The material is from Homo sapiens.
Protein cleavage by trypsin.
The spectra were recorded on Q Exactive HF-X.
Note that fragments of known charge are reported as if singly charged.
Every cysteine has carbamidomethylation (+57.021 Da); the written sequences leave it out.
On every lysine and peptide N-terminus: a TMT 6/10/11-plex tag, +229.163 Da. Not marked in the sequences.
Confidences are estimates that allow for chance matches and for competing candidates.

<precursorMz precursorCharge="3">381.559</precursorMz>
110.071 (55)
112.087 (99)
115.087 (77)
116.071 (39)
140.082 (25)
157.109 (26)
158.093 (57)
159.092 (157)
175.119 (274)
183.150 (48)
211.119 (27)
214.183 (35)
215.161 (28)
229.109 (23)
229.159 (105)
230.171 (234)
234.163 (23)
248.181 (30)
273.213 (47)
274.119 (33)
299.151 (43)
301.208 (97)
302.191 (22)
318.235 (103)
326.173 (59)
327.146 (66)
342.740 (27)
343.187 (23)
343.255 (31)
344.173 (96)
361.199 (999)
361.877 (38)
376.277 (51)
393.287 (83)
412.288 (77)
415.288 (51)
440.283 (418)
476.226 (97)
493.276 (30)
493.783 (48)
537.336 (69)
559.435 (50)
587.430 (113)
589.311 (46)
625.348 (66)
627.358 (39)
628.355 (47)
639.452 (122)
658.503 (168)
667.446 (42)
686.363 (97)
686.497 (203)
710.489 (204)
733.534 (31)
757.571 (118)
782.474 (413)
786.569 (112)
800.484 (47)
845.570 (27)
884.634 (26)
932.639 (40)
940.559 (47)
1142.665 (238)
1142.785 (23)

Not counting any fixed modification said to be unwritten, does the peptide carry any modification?
No, none to report.

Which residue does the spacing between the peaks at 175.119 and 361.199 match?
Gap: 186.080 | Match: tryptophan (W) | Residue mass: 186.079

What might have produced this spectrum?
* ARPLDWR, probability 0.99

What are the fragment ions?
{"imm(R-NH3)": 112.087, "y1-H2O": 157.109, "y1-NH3": 158.093, "imm(W)": 159.092, "y1": 175.119, "b2^2": 229.159, "intact tag": 230.171, "a1": 273.213, "b1": 301.208, "int. PLD": 326.173, "y2-H2O": 343.187, "y2-NH3": 344.173, "y2": 361.199, "b2-NH3": 440.283, "y3": 476.226, "b3-NH3": 537.336, "y4": 589.311, "a4": 639.452, "b4": 667.446, "y5": 686.363, "b5": 782.474, "precursor": 1142.665}

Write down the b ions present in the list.
b1, b2, b4 and b5.